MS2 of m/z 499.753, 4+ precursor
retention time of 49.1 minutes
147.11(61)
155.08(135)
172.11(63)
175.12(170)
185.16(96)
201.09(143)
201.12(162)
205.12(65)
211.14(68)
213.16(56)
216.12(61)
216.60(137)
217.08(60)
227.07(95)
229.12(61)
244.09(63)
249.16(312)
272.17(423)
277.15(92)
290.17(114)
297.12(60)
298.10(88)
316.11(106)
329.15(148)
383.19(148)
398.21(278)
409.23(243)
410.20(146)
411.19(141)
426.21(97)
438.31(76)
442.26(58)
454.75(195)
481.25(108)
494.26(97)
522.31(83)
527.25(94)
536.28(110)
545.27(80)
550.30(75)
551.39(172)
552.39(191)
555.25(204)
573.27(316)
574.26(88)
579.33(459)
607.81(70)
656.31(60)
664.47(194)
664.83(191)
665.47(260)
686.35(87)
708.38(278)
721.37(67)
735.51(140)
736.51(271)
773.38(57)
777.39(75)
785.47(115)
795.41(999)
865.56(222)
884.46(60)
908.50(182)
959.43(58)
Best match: RGDPELNDTDRIYYLR (90%)
Mods: none
Molecular formula: C86H134N26O29
Explained intensity: 15%
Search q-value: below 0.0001
From protein: Lactase/phlorizin hydrolase (Lct, F8VPT3)
Position in protein: 1759-1774
Species: Mus musculus
Matched peaks: {"y(1)": 175.12, "y(6)++": 442.26, "y(8)++": 550.30, "y(9)++": 607.81, "y(10)++": 664.83, "y(11)++": 721.37, "y(11)+++": 481.25, "b(3)": 329.15, "b(4)": 426.21, "b(5)": 555.25, "b(13)++": 773.38, "y(10)-NH3++": 656.31, "y(12)-NH3++": 777.39, "a(5)": 527.25}
Probably mixed in: QADLYISEGLHPR/3 at m/z 500.26, with y(2) 272.17, y(3) 409.23, y(4) 522.31, y(5) 579.33, y(6) 708.38, y(7) 795.41, y(8) 908.50

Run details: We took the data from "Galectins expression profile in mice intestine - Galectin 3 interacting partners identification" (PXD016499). Organism: Mus musculus. Experimental condition: strain: C57BL/6; material: jejunum enterocytes. Peptides were produced with trypsin as the protease. Peptides were fragmented with HCD.